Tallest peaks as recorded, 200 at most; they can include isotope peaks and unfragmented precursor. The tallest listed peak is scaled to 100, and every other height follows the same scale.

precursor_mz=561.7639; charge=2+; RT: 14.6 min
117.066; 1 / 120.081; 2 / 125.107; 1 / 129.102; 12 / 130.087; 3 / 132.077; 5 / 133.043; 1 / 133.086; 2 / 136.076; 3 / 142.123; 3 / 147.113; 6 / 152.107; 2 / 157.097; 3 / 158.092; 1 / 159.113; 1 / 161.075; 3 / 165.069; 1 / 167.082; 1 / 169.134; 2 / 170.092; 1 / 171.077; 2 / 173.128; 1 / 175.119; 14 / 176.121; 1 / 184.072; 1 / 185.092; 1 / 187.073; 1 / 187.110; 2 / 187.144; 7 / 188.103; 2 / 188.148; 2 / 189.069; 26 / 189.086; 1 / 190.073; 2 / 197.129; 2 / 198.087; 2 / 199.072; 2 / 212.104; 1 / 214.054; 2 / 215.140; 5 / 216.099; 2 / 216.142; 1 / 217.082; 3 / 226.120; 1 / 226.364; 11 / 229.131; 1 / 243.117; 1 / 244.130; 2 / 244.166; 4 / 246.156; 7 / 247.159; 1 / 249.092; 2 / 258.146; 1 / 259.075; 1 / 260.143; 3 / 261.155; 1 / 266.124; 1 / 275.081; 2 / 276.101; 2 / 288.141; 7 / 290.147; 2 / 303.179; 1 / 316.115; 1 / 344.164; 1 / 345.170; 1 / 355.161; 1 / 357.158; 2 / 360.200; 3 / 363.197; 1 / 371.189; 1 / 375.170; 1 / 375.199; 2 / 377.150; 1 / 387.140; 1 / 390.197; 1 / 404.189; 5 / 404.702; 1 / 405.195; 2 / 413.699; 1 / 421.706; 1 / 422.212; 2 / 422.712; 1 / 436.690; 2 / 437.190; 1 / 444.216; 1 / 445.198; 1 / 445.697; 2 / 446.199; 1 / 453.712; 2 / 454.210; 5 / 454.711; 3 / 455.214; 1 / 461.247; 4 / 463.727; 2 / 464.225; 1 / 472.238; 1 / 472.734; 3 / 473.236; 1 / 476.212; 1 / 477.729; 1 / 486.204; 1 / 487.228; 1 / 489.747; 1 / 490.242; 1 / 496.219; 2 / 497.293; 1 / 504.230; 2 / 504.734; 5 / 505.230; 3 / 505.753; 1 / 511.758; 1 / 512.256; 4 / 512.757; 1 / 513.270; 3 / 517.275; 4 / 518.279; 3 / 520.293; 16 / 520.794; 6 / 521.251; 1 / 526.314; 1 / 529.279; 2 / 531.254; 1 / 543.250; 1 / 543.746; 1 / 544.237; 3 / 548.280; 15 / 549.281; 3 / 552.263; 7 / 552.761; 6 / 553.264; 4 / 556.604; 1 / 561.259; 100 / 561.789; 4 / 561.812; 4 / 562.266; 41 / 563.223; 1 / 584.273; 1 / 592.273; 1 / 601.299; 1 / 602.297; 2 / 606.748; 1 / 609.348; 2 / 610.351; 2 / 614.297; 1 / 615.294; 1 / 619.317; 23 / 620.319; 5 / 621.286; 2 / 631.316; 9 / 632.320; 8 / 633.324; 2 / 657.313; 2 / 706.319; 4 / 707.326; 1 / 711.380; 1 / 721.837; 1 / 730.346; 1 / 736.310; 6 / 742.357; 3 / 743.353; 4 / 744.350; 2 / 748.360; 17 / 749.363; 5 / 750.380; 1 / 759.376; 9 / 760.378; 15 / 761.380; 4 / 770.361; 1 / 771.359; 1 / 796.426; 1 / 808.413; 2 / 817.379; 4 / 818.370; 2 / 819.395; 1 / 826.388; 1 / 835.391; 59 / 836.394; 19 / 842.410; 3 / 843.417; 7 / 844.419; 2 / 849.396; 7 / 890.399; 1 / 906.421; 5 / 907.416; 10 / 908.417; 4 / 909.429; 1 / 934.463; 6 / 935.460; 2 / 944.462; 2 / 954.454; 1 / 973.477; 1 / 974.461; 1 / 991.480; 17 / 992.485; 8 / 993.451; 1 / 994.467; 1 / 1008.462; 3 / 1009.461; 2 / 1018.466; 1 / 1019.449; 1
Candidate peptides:
1. MGVSEASTGQR (very strong, 99%)
Modified residues: none | Calculated monoisotopic mass: 1121.5135 Da | Measured neutral mass: 1121.513 Da | Residues whose order the peaks leave open: none
Peaks accounted for: y8 at 835.391, b2 at 189.069, y6 at 619.317, y8 isotope at 836.394, y7 at 748.360, y10 at 991.480, y5 at 548.280, y1 at 175.119, internal GV-CO at 129.102, y10 isotope at 992.485, b3 at 288.141, y9 at 934.463, y6 isotope at 620.319, y7 isotope at 749.363, y8-H2O at 817.379, y4 at 461.247, y5 isotope at 549.281, a3 at 260.143, a2 at 161.075, internal SE at 217.082, internal GV at 157.097, y3 at 360.200, internal GVS at 244.130, y8-NH3 at 818.370, internal VS at 187.110, y9 isotope at 935.460, b4-H2O at 357.158, b2 isotope at 190.073, internal ST-H2O at 171.077, internal SE-H2O at 199.072, internal GVS-H2O at 226.120, internal ST at 189.086, y1-NH3 at 158.092, y7-H2O at 730.346, internal VS-CO at 159.113, y1 isotope at 176.121, b4 at 375.170, y10-H2O at 973.477, y10-NH3 at 974.461, y5-NH3 at 531.254, y2 at 303.179, y4-NH3 at 444.216, b5-H2O at 486.204
Probably mixed in: ITM(+15.99)QNLNDR, charge 2, m/z 560.77; its peaks: b2 at 215.140, y2 at 290.147, y3 at 404.189, y4 at 517.275, y5 at 631.316, y6 at 759.376

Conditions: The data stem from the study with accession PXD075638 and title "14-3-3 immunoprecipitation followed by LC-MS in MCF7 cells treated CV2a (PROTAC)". The sample was prepared from Homo sapiens. Experimental condition: strain: MCF7; material: cells; extract: pan-14-3-3 immunoprecipitation. Enzymatic digestion was performed using trypsin. Mass spectrometer Orbitrap Exploris 480, fragmentation HCD.